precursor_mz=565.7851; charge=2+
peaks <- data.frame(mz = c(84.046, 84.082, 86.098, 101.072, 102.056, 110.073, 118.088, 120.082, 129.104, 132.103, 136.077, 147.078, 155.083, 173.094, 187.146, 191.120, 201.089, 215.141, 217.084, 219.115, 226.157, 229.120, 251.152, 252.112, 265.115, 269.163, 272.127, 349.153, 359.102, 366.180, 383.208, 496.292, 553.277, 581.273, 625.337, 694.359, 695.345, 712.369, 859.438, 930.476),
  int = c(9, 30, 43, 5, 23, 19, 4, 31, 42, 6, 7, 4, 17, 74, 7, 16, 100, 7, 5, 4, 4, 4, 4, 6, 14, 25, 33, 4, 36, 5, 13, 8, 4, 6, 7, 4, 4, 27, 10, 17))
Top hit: AEAFSELNHL (prob. 99%)
Molecular formula: C50H75N13O17; Explained intensity: 72%; Backbone bonds with an ion: 8 of 9; Organism: Homo sapiens; Neutral mass: 1129.556 Da; Order not shown by the fragments: A1-E2
Fragment assignments:
m/z 84.046: imm(E-H2O)
m/z 86.098: imm(L/I)
m/z 102.056: imm(E)
m/z 110.073: imm(H)
m/z 120.082: imm(F)
m/z 132.103: y1
m/z 173.094: a2
m/z 191.120: int(AF-CO)
m/z 201.089: b2
m/z 217.084: int(SE)
m/z 219.115: int(AF)
m/z 251.152: y2-H2O
m/z 252.112: int(NH)
m/z 269.163: y2
m/z 272.127: b3
m/z 366.180: y3-NH3
m/z 383.208: y3
m/z 496.292: y4
m/z 625.337: y5
m/z 694.359: y6-H2O
m/z 695.345: y6-NH3
m/z 712.369: y6
m/z 859.438: y7
m/z 930.476: y8

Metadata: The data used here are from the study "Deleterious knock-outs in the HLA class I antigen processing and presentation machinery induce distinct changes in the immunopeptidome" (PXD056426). Source species: Homo sapiens. Sample conditions: strain: HAP1; material: cultured cells; extract: HLA class I immunopeptides (W6/32 immunoprecipitation). No enzymatic digestion preceded the measurement of these peptides. The spectra come from Q Exactive HF, and fragmentation was by HCD.